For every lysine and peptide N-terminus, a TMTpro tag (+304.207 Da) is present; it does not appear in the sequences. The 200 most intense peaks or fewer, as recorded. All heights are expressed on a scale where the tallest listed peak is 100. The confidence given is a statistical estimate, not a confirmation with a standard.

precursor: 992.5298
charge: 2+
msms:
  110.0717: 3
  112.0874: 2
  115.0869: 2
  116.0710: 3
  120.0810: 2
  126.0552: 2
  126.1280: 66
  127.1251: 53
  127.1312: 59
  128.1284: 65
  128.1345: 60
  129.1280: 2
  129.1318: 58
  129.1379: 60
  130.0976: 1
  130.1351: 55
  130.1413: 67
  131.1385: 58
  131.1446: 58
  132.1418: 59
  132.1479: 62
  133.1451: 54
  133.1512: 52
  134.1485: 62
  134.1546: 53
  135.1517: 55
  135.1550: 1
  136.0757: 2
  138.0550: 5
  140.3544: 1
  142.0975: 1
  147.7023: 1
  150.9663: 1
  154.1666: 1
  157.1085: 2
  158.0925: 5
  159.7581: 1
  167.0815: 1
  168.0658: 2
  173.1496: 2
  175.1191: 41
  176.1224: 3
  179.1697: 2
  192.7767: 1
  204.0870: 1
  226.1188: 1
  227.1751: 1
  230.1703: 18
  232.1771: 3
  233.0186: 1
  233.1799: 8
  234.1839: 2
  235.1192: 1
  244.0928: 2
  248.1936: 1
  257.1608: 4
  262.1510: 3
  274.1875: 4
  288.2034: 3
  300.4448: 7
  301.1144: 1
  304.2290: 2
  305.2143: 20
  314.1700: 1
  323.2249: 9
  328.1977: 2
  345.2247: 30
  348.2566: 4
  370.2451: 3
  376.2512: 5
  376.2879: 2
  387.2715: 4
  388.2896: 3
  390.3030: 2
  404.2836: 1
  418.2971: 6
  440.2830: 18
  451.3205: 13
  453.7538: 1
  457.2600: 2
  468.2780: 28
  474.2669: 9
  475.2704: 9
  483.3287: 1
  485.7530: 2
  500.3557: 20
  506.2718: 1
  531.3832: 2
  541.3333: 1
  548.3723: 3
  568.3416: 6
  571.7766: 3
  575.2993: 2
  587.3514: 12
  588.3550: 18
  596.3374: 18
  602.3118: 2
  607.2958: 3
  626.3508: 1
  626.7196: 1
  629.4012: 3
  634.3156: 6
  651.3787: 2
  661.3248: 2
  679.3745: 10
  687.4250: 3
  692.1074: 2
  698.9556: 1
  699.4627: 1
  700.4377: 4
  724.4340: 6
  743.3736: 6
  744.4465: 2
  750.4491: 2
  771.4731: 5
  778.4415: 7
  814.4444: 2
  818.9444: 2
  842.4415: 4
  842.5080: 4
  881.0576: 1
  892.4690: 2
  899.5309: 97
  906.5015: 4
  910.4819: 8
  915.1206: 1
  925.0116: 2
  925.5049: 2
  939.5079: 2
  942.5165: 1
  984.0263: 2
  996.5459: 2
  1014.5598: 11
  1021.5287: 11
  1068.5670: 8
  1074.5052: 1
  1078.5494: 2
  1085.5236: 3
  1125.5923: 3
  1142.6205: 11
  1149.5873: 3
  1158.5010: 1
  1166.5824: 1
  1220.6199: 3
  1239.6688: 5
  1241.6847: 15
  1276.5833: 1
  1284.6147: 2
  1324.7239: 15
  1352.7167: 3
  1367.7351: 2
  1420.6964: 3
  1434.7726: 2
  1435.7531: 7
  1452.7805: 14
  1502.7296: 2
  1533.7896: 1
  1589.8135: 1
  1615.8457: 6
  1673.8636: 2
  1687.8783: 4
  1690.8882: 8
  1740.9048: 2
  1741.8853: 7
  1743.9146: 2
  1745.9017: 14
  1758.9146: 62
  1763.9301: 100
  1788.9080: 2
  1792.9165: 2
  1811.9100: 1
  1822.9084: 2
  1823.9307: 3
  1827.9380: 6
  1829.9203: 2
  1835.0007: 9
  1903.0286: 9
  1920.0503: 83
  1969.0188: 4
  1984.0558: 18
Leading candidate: YQM[Oxidation]VQDGAAAELLVR (0.99)
Modifications: oxidation on M3; Chemical formula: C80[13C]7H143N21[15N]2O27S; Error: +1.5 ppm; Bond coverage: 14 of 14; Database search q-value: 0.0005; Neutral mass: 1983.045 Da; Residues whose order the peaks leave open: none
Annotated peaks: imm R-NH3 at 112.0874, tag reporter at 126.1280, tag reporter at 127.1251, tag reporter at 127.1312, tag reporter at 128.1284, tag reporter at 128.1345, tag reporter at 129.1280, tag reporter at 129.1318, tag reporter at 129.1379, tag reporter at 130.1351, tag reporter at 130.1413, tag reporter at 131.1385, tag reporter at 131.1446, tag reporter at 132.1418, tag reporter at 132.1479, tag reporter at 133.1451, tag reporter at 133.1512, tag reporter at 134.1485, tag reporter at 134.1546, tag reporter at 135.1517, tag reporter at 135.1550, imm Y at 136.0757, y1-H2O at 157.1085, y1-NH3 at 158.0925, y1 at 175.1191, y1 iso1 at 176.1224, DGA internal at 244.0928, y2-NH3 at 257.1608, y2 at 274.1875, QDG internal at 301.1144, tag ion at 305.2143, AEL internal at 314.1700, y3-NH3 at 370.2451, y3 at 387.2715, a1 at 440.2830, b1 at 468.2780, y4-NH3 at 483.3287, y4 at 500.3557, a2 at 568.3416, b2 at 596.3374, y5 at 629.4012, b3-CH4SO at 679.3745, y6 at 700.4377, b3 at 743.3736, y7 at 771.4731, b4-CH4SO at 778.4415, a4 at 814.4444, b4 at 842.4415, y8 at 842.5080, y9 at 899.5309, b5-CH4SO at 906.5015, y10-H2O at 996.5459, y10 at 1014.5598, b6-CH4SO at 1021.5287, b7-CH4SO at 1078.5494, b6 at 1085.5236, y11-NH3 at 1125.5923, y11 at 1142.6205, b8-CH4SO at 1149.5873, b9-CH4SO at 1220.6199, y12 at 1241.6847, b9 at 1284.6147, y13-CH4SO at 1324.7239, b11-CH4SO at 1420.6964, y14-CH4SO at 1452.7805, b12-CH4SO at 1533.7896, b14-NH3 at 1792.9165, parent at 1984.0558

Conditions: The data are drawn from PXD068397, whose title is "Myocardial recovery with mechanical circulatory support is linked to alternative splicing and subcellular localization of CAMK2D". The sample under study is from Homo sapiens. The study seeks molecular signatures of myocardial recovery (reverse remodeling) after left ventricular assist device support in heart failure. Paired pre- and post-LVAD myocardial samples from responders and non-responders, plus non-failing control hearts, were profiled by RNA-seq and TMT proteomics and phosphoproteomics, with follow-up in rodent cardiomyocytes and engineered heart tissues. The proteins underwent trypsin digestion. The instrument was Q Exactive HF-X. Fragments with a clear isotope pattern were recalculated as singly charged ions.